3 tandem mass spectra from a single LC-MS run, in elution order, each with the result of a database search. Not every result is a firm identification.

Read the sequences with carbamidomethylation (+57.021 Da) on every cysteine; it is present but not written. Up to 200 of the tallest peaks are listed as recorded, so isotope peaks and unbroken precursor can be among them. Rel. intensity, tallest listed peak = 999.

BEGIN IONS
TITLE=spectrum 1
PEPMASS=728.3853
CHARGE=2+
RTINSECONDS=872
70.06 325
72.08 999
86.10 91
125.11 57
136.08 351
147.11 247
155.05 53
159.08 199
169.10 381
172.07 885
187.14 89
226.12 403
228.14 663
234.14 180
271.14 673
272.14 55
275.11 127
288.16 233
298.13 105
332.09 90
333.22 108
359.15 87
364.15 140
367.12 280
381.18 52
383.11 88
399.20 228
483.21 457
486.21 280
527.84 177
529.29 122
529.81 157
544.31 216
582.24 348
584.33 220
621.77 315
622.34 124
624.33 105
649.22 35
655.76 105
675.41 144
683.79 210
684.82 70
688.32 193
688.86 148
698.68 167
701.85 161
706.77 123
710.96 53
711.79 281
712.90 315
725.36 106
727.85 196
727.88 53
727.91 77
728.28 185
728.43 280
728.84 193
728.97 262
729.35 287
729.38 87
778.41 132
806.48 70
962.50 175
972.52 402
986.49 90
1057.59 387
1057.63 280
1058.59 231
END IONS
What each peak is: {"147.11": "y1", "234.14": "y2", "675.41": "y6", "1057.59": "y10", "529.29": "y10++", "172.07": "b2", "271.14": "b3", "399.20": "b4", "544.31": "y5-H2O", "584.33": "y11-H2O++", "155.05": "b2-NH3", "624.33": "internal PDAVLQ", "70.06": "imm. P", "72.08": "imm. V", "272.14": "b3 isotope", "1058.59": "y10 isotope"}
Peptide call: GNVQPDAVLQTVSK
Confidence: uncertain
Other contenders: n/a

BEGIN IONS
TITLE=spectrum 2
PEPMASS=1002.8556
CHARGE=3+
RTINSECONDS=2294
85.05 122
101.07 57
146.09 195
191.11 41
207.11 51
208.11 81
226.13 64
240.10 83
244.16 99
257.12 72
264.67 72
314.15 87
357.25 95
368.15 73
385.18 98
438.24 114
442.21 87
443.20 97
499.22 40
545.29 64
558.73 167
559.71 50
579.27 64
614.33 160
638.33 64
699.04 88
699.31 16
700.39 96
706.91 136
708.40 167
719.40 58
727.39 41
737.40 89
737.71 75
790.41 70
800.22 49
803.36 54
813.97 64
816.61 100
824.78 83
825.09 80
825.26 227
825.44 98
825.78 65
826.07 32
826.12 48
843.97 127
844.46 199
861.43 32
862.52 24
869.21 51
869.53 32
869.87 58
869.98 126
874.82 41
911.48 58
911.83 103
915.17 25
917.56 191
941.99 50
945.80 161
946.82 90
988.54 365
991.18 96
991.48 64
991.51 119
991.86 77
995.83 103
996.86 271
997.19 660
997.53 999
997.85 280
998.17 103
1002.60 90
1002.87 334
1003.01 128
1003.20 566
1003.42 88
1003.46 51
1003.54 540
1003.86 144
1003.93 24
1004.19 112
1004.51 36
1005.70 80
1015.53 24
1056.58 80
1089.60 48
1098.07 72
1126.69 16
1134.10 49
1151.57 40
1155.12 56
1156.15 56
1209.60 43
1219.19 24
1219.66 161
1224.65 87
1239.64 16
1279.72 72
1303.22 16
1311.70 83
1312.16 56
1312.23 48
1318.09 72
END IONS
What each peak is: {"244.16": "y2", "357.25": "y3", "813.97": "y14++", "1155.12": "y20++", "1219.19": "y21++", "1311.70": "y23++", "257.12": "b2", "385.18": "b3", "442.21": "b4", "1303.22": "y23-NH3++", "240.10": "b2-NH3", "368.15": "b3-NH3", "101.07": "a1", "996.86": "precursor-H2O+++", "997.19": "precursor-NH3+++", "1002.87": "precursor+++", "997.53": "precursor-NH3+++ isotope", "997.85": "precursor-NH3+++ 2nd isotope", "1003.20": "precursor+++ isotope", "1003.54": "precursor+++ 2nd isotope"}
Peptide call: QQQGQQGQQLQQVISRIYQTATHLPK
Confidence: probable
Other contenders: n/a
Monoisotopic mass: 3005.5795 Da
Share of listed intensity explained: 39%
Stretches of unproven order: G7-Q12, V13-H23, P25-K26

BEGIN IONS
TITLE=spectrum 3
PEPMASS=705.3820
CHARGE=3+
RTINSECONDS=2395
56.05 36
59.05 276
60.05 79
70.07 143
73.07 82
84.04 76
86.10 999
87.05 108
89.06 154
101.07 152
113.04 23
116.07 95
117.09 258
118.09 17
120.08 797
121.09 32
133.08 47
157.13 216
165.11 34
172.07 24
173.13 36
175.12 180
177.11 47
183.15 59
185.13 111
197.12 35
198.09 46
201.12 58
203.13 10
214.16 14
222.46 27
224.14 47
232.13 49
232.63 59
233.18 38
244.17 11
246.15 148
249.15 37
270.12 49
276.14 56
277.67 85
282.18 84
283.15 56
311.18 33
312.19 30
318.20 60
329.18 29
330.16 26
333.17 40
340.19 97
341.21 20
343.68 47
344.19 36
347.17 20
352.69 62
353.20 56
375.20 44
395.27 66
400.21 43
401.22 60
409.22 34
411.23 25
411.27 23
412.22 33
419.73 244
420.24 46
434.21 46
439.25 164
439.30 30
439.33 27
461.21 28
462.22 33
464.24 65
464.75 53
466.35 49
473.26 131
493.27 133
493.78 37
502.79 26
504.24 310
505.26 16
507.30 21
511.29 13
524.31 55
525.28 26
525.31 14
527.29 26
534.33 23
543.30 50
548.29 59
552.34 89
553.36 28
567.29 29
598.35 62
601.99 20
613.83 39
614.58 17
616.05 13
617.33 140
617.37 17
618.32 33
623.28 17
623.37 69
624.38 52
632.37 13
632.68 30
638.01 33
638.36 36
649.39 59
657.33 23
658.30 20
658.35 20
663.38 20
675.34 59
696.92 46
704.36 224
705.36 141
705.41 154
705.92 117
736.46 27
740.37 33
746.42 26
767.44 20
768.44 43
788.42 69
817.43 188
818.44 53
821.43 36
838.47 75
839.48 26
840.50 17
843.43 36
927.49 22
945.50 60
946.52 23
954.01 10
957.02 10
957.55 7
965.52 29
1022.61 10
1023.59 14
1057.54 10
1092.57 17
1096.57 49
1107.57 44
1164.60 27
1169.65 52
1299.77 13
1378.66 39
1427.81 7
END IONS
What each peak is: {"175.12": "y1", "246.15": "y2", "375.20": "y3", "504.24": "y4", "617.33": "y5", "352.69": "y6++", "817.43": "y7", "409.22": "y7++", "945.50": "y8", "473.26": "y8++", "1092.57": "y9", "965.52": "y17++", "185.13": "b2", "282.18": "b3", "524.31": "b5", "623.37": "b6", "736.46": "b7", "1022.61": "b10", "1169.65": "b11", "343.68": "y6-H2O++", "927.49": "y8-H2O", "464.24": "y8-H2O++", "957.02": "y17-NH3++", "157.13": "a2", "173.13": "internal IS-CO", "201.12": "internal IS", "276.14": "internal FQ", "330.16": "internal SLE", "340.19": "internal PLE", "347.17": "internal AFQ", "552.34": "internal PLEVL", "70.07": "imm. P", "84.04": "imm. E-H2O", "86.10": "imm. L/I", "87.05": "imm. N", "101.07": "imm. Q", "120.08": "imm. F", "121.09": "imm. F isotope", "464.75": "y8-H2O++ isotope", "525.31": "b5 isotope", "818.44": "y7 isotope"}
Peptide call: ALPLEVLTNAFQISLEEAR
Confidence: secure
Other contenders: n/a
Monoisotopic mass: 2113.1419 Da
Share of listed intensity explained: 48%
Stretches of unproven order: A1-L2, L4-E5, T8-A10

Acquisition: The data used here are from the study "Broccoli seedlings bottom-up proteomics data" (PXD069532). In terms of species, the sample is from Brassica oleracea var. italica. Sample conditions: material: seedlings. The proteins had been digested by trypsin. The fragmentation method was HCD, and the measurements were made on 6550 iFunnel Q-TOF LC/MS.